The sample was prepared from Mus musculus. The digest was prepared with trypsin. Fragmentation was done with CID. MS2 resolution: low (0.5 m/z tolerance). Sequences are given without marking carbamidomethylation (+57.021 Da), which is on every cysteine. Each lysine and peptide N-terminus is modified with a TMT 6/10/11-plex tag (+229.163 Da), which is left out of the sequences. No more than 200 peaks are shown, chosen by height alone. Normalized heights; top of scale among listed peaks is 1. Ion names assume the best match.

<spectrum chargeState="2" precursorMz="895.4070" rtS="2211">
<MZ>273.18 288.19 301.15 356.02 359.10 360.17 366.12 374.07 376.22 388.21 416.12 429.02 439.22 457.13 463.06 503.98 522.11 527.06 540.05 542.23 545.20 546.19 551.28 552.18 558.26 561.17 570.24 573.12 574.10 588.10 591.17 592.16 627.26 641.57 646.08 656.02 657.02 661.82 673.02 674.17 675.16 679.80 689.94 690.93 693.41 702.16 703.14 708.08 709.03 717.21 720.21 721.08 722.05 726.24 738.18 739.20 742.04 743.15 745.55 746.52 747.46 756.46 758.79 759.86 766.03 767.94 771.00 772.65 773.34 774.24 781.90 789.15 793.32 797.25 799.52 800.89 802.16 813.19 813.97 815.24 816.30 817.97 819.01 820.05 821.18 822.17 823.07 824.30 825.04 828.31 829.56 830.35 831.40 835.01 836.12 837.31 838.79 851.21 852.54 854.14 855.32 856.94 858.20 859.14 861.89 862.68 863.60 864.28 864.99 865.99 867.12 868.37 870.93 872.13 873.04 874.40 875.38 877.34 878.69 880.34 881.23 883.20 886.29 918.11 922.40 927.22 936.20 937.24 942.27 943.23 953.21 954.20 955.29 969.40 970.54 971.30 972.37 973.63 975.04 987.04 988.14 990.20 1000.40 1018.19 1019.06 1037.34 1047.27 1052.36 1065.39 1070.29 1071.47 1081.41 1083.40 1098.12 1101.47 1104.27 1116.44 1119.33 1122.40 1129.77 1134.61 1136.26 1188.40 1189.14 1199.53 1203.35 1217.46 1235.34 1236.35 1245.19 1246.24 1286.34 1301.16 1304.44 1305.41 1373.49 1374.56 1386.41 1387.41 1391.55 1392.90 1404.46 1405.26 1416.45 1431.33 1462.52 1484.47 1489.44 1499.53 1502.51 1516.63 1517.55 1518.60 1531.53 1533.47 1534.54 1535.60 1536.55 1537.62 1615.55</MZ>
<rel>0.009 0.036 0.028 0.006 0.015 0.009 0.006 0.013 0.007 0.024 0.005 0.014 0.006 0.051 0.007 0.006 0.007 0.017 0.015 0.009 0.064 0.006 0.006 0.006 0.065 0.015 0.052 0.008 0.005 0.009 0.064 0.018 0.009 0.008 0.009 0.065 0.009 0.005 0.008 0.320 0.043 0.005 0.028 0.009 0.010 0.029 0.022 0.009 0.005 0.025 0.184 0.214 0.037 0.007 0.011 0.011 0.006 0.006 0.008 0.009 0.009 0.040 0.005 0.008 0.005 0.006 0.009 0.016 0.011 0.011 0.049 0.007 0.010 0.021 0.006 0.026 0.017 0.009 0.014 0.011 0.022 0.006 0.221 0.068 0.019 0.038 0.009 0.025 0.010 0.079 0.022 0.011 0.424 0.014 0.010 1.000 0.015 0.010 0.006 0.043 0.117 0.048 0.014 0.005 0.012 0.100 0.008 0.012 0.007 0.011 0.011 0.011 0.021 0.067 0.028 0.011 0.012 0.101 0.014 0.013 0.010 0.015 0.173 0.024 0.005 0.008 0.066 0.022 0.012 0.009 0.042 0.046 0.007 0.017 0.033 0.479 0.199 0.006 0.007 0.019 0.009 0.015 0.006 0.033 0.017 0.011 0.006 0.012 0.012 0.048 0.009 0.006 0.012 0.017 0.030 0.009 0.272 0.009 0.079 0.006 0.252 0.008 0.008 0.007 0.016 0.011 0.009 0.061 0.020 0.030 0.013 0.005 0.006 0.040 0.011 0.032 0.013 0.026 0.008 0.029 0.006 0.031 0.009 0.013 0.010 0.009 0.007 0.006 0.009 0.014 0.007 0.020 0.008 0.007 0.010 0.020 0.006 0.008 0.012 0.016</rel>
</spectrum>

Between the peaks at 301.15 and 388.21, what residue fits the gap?
The residue matching the gap of 87.06 is serine (S), residue mass 87.03.

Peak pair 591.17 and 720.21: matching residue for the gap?
The observed gap, 129.04, agrees with the residue mass of glutamate (E), 129.04.

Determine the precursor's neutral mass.
1788.799 Da, found by subtracting 1.00728 from the m/z and multiplying the difference by 2.

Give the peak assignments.
| m/z | ion |
|---|---|
| 288.19 | y(2) |
| 591.17 | y(5) |
| 720.21 | y(6) |
| 1122.40 | y(10) |
| 301.15 | b(1) |
| 388.21 | b(2) |
| 854.14 | b(6) |
| 1070.29 | b(8) |
| 1373.49 | b(11) |
| 1304.44 | y(12)-H3PO4 |
| 1391.55 | y(13)-H3PO4 |
| 457.13 | b(3)-H3PO4 |
| 570.24 | b(4)-H3PO4 |
| 627.26 | b(5)-H3PO4 |
| 1101.47 | b(9)-H3PO4 |
| 1404.46 | b(12)-H3PO4 |
| 886.29 | precursor-H2O++ |
| 592.16 | y(5) isotope |
| 1071.47 | b(8) isotope |
| 1305.41 | y(12)-H3PO4 isotope |
| 1374.56 | b(11) isotope |

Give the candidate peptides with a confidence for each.
ASS(ph)LGETDESSELR
Probability correct: 0.90
Lower-ranked matches: AS(ph)SLGETDESSELR (0.10)
The site of the modification is ambiguous.

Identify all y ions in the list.
y2, y5, y6 and y10.